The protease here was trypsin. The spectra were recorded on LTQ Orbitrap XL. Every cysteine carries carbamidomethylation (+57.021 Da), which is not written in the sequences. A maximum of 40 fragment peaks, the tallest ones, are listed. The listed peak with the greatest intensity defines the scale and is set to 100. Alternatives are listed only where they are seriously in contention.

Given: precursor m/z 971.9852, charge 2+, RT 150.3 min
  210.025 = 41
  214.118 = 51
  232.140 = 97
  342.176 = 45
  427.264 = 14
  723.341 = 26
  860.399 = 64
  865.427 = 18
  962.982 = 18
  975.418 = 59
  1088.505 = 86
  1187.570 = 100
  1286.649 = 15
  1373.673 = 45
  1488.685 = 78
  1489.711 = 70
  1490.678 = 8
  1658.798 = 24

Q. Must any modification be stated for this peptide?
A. The answer is no.

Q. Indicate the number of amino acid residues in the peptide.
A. Residues: 19.

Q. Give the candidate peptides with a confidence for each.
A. AAAAGIDSVVLDHTQFDGR, 0.99

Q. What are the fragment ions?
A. 214.12 -> b3, 232.14 -> y2, 342.18 -> b5, 723.34 -> y6, 860.40 -> y7, 865.43 -> y16++, 962.98 -> prec-H2O++, 975.42 -> y8, 1088.51 -> y9, 1187.57 -> y10, 1286.65 -> y11, 1373.67 -> y12, 1488.69 -> y13, 1658.80 -> y15